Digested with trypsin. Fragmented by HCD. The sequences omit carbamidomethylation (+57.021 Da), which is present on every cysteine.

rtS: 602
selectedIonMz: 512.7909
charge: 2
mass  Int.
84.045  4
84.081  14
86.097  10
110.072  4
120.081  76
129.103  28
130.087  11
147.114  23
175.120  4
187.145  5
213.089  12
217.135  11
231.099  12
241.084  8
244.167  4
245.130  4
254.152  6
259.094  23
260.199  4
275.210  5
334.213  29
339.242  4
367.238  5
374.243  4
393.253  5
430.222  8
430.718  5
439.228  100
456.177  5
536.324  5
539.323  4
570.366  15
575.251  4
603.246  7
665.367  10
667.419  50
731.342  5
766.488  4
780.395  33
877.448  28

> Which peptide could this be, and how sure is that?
{"EEVPPVVQK": "99%"}

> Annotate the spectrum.
imm E-H2O 84.045; imm K-NH3 84.081; y1-H2O 129.103; y1-NH3 130.087; y1 147.114; a2 231.099; b2-H2O 241.084; b2 259.094; y6^2 334.213; y3 374.243; int VPPV 393.253; y5 570.366; y6 667.419; y7 766.488

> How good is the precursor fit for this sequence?
The computed m/z is 512.7873; the error is therefore +7.0 ppm.

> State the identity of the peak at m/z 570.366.
For m/z 570.366, the assignment is y5: the last 5 residues (PVVQK), charge 1+.

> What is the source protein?
Vesicle-associated membrane protein-associated protein SCS2 (SCS2, P40075), residues 182 to 190.